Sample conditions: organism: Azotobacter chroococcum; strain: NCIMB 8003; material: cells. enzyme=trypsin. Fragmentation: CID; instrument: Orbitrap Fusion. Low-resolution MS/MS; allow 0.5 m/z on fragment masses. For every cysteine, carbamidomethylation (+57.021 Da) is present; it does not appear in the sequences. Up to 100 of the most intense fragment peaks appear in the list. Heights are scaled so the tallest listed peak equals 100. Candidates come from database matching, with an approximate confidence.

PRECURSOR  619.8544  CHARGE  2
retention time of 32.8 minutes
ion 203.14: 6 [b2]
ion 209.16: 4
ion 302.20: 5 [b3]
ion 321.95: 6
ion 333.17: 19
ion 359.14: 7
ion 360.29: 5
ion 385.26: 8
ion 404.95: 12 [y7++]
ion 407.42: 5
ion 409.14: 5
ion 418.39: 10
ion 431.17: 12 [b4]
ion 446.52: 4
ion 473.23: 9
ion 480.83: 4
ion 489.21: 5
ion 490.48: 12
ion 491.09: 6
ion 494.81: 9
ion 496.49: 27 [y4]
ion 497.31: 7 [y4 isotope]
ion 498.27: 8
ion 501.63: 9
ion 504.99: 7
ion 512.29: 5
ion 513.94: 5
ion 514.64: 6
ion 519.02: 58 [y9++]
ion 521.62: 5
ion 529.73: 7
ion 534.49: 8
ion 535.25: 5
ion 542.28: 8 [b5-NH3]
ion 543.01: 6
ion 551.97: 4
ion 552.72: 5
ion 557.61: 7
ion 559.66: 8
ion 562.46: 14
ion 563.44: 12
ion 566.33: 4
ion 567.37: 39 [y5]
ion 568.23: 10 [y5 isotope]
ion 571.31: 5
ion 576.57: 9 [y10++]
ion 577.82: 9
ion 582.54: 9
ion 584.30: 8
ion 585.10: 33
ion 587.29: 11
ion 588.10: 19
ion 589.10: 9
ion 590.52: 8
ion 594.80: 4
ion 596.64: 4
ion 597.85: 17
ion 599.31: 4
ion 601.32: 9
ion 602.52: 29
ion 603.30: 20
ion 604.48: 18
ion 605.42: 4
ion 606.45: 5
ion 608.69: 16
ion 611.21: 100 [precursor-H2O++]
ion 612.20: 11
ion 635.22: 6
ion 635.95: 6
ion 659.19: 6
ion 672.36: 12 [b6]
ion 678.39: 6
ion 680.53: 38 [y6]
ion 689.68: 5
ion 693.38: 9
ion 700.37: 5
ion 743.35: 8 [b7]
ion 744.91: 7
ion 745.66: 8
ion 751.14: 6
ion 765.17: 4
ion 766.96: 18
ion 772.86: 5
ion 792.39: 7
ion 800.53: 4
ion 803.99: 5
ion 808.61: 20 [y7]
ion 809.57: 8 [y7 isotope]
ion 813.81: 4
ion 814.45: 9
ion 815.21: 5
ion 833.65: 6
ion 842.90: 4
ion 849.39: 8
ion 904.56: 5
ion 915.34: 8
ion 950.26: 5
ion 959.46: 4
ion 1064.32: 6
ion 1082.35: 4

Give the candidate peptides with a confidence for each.
1) SDVEKIAHLAR (confidence 0.99)